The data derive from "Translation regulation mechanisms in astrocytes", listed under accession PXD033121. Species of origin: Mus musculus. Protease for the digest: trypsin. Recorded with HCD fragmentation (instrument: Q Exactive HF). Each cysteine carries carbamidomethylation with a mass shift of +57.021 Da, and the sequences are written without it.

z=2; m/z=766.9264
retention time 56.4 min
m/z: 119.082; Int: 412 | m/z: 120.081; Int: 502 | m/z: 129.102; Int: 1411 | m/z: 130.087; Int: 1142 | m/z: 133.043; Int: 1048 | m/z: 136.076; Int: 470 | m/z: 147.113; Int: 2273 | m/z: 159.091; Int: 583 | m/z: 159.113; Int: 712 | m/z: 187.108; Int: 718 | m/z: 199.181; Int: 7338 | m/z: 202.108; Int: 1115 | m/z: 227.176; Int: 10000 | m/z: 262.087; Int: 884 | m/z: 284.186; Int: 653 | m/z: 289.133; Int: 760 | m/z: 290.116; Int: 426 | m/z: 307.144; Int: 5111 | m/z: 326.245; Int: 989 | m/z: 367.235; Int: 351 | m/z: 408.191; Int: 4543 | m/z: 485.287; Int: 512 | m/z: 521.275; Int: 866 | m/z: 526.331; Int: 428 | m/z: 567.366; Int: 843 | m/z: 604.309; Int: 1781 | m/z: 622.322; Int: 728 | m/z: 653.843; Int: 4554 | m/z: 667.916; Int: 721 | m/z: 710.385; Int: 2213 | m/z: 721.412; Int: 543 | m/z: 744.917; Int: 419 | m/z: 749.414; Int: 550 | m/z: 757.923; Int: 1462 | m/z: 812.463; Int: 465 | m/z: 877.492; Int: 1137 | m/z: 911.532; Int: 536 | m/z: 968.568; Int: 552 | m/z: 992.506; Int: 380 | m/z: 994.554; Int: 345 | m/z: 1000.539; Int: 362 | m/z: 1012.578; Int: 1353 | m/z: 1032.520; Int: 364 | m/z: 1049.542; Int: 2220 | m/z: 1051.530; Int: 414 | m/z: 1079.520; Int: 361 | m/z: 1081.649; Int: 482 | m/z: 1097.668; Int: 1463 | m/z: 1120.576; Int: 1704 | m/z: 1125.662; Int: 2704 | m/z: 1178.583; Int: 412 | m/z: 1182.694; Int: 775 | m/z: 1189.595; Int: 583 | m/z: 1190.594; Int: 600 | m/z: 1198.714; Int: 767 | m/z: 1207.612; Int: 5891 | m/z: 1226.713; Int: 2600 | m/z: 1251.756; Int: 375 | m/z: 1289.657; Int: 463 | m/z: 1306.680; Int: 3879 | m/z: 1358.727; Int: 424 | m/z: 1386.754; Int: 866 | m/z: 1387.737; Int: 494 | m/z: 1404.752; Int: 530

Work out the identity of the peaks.
147.113 is y1 | 307.144 is y2 | 408.191 is y3 | 521.275 is y4 | 622.322 is y5 | 877.492 is y7 | 1049.542 is y9 | 1120.576 is y10 | 1207.612 is y11 | 604.309 is y11^2 | 1306.680 is y12 | 653.843 is y12^2 | 710.385 is y13^2 | 227.176 is b2 | 326.245 is b3 | 812.463 is b8 | 911.532 is b9 | 1012.578 is b10 | 1125.662 is b11 | 1226.713 is b12 | 1386.754 is b13 | 129.102 is y1-H2O | 130.087 is y1-NH3 | 289.133 is y2-H2O | 290.116 is y2-NH3 | 1032.520 is y9-NH3 | 1189.595 is y11-H2O | 1190.594 is y11-NH3 | 1289.657 is y12-NH3 | 199.181 is a2 | 1097.668 is a11 | 1198.714 is a12 | 757.923 is precursor-H2O^2 | 159.113 is VS-CO internal | 187.108 is VS internal | 262.087 is TC internal | 133.043 is immonium C(cam)

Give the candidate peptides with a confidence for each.
LLVSAGDRVTITCK (prob. 0.99)

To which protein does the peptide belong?
Immunoglobulin kappa variable 6-32 (Igkv6-32, A0A140T8N9), residues 31 to 44; it is shared, with other genes numbering 1.

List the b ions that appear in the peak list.
b2, b3, b8, b9, b10, b11, b12 and b13.

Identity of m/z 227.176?
The ion b2 accounts for m/z 227.176: the first 2 residues (LL), charge 1+.

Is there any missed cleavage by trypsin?
The count is 1, after R8.